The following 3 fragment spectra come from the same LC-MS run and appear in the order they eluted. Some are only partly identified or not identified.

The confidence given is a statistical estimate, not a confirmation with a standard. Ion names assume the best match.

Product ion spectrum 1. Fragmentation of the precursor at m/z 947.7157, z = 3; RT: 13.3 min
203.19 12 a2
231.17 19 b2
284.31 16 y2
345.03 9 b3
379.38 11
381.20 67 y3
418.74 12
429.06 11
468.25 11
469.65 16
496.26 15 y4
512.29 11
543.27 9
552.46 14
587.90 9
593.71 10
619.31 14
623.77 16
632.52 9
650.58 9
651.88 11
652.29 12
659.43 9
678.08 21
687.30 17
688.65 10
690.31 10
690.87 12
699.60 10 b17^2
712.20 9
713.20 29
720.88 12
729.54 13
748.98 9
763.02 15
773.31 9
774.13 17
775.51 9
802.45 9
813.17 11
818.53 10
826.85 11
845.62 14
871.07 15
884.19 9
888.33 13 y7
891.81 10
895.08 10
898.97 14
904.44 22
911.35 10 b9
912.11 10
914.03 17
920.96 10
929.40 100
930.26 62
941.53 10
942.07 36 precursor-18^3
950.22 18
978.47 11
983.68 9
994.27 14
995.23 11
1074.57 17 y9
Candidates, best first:
1. TENAGDQ[Deamidated]HGGGGGGGSGAAGGGGGENYDDPHK (uncertain, 40%)
2. TEN[Deamidated]AGDQHGGGGGGGSGAAGGGGGENYDDPHK (outside chance, 20%)

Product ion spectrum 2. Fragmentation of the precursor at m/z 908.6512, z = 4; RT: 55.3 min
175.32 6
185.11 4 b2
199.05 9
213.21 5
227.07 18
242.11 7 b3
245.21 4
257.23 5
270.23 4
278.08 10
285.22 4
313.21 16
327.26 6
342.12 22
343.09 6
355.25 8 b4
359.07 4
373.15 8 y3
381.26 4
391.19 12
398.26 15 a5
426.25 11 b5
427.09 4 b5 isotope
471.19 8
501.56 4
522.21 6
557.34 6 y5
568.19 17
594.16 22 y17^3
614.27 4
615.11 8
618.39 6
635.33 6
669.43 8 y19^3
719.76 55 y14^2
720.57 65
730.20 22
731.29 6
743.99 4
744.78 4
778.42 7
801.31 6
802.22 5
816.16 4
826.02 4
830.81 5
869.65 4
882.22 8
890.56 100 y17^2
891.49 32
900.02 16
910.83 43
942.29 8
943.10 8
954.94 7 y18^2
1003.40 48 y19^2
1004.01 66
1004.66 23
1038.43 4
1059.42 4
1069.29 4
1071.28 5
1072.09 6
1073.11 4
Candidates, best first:
1. LAGLAPGDDDDDPDEEPEPEDPRAPSSQSAPSPEK isolated at M+1 (probable, 90%)
Protein: Dehydrogenase/reductase SDR family member 13 (Dhrs13, Q5SS80)
Organism: Mus musculus
Residues whose order the peaks leave open: L1-A2, P6-E16, P19-D21, P22-A30, P31-S32, P33-K35

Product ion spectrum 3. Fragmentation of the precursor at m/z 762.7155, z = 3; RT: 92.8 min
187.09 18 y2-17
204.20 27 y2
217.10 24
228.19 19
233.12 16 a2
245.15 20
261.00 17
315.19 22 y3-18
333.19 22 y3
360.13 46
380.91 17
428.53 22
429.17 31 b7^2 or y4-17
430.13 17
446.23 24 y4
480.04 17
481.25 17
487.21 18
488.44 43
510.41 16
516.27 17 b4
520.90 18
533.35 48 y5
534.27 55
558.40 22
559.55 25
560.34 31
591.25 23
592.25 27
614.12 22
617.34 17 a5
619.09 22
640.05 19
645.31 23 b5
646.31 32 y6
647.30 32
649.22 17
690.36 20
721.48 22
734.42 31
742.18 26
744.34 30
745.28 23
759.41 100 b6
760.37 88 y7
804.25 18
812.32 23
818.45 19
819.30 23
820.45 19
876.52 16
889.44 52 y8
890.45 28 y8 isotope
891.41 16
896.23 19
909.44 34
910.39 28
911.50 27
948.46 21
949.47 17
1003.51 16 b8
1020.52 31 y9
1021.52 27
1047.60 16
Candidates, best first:
1. IFRVENPFDFMENISLEGK isolated at M+1 (secure, 99%)
Protein: Ribonucleoside-diphosphate reductase subunit M2 (Rrm2, P11157)
Organism: Mus musculus
Residues whose order the peaks leave open: I1-V4, P7-F8, D9-F10, G18-K19

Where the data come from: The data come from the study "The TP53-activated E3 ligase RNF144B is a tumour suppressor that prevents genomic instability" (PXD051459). The material is from Mus musculus. The study asks which proteins the TP53 target E3 ubiquitin ligase RNF144B controls during suppression of transformation. Oncogene-expressing (E1A and HRas G12V) mouse embryonic fibroblasts carrying a control shRNA against Renilla luciferase or an shRNA against Rnf144b were compared by label-free steady-state proteomics in three biological replicates each. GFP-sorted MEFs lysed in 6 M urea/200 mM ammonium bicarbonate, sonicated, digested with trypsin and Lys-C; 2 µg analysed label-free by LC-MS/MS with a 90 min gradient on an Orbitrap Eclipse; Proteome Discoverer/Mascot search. Recorded for this sample: material: oncogene-expressing (E1A, HRas G12V) mouse embryonic fibroblasts; genotype: Rnf144b knockdown (shRNA); medium: DMEM with 10% FBS. Proteolysis was carried out with trypsin. These are HCD spectra acquired on Orbitrap Eclipse. The fragment scans are low resolution (about ±0.5 m/z).